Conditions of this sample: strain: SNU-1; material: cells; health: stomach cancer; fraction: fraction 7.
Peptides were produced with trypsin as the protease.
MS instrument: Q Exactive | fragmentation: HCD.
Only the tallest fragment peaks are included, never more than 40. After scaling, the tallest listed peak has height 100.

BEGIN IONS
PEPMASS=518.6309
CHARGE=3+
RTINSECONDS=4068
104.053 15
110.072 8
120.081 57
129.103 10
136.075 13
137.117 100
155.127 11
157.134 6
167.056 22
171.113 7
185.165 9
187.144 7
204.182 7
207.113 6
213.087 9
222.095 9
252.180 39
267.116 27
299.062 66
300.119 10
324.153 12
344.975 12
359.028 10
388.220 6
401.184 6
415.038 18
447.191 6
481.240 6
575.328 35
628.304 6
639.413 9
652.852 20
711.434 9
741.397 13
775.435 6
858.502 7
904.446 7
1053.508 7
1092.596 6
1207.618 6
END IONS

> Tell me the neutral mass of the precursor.
1552.871 Da, from (m/z − 1.00728) × 3.

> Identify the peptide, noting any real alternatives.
{"K[Label:13C(6)15N(2)]LPDSFFK[Label:13C(6)15N(2)]PPEPK[Label:13C(6)15N(2)]": "99%"}

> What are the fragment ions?
m/z 137.117: y1-H2O
m/z 120.081: immonium F
m/z 252.180: y2
m/z 575.328: y5
m/z 652.852: y11++
m/z 324.153: int. PPE
m/z 155.127: y1
m/z 300.119: int. PDS
m/z 711.434: y6
m/z 858.502: y7
m/z 1092.596: y9
m/z 1207.618: y10